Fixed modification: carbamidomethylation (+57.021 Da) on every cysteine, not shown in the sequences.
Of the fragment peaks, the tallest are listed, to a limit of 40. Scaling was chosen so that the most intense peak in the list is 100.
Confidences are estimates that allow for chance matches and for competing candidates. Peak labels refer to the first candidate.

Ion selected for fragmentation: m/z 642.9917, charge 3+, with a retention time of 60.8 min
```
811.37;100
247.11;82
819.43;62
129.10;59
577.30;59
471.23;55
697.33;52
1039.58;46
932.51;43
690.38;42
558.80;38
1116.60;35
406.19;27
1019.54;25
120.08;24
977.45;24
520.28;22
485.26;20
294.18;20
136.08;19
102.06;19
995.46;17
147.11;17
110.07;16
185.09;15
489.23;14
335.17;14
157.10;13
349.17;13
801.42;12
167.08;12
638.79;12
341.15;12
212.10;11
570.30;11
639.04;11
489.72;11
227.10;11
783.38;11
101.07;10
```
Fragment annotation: 147.11 y1; 294.18 y2; 520.28 y4; 577.30 y5; 690.38 y6; 819.43 y7; 932.51 y8; 1019.54 y9; 1116.60 y10; 558.80 y10 2+; 471.23 b4; 697.33 b6; 349.17 b6 2+; 811.37 b7; 406.19 b7 2+; 995.46 b9; 129.10 y1-H2O; 801.42 y7-H2O; 977.45 b9-H2O; 489.23 b9-H2O 2+; 489.72 b9-NH3 2+; 783.38 a7; 157.10 internal PS-CO; 167.08 internal PS-H2O; 185.09 internal PS; 212.10 internal NP; 227.10 internal PE; 341.15 internal ENP; 102.06 E immonium; 120.08 F immonium
Best hit: ARENPENPSIELGPEFK (99%)
Mods: none
Precursor error: +2.6 ppm
Share of listed intensity explained: 78%
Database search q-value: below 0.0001

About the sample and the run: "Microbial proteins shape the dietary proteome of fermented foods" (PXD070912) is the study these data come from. Protein digestion was performed with trypsin. The instrument in this experiment was Orbitrap Exploris 480; ions were fragmented by HCD.